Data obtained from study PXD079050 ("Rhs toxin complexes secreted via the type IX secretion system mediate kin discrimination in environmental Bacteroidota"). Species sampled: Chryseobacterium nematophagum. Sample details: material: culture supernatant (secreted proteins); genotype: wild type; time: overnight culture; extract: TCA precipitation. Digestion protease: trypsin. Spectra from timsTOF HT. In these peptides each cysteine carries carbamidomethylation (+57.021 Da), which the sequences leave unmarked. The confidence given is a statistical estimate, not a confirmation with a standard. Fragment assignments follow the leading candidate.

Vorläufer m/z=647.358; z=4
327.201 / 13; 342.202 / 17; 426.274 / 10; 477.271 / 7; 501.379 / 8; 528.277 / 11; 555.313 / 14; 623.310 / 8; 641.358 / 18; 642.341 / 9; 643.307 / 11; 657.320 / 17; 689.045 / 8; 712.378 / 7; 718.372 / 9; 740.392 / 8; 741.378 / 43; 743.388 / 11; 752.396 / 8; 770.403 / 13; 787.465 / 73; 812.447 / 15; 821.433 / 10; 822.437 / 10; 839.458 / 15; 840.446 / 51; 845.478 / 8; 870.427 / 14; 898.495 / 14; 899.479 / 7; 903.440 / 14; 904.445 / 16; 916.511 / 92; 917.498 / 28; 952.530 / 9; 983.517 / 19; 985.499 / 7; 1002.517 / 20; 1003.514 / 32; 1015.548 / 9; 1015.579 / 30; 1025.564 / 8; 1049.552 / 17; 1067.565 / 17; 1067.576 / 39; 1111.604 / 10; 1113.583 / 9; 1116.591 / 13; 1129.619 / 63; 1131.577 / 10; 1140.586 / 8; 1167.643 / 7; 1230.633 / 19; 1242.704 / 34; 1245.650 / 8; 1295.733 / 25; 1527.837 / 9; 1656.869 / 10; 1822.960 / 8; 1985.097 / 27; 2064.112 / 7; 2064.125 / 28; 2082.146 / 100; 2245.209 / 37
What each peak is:
  501.379 y4+
  787.465 y7+
  916.511 y8+
  1015.579 y9+
  1129.619 y10+
  1242.704 y11+
  1527.837 y14+
  1656.869 y15+
  1985.097 y18+
  2082.146 y19+
  2245.209 y20+
  342.202 b3+
  1116.591 b10+
  898.495 y8-H2O+
  899.479 y8-NH3+
  1111.604 y10-H2O+
  2064.125 y19-H2O+
  327.201 internal PTK
  426.274 internal PTKV
  555.313 internal PTKVE
Assignment: LDIYPTKVEGQ(deam)VINVEGNDKILK (confidence 0.95)
Mods: deamidation on Q11 | Theoretical neutral mass: 2585.3952 Da | Intensity explained: 48% | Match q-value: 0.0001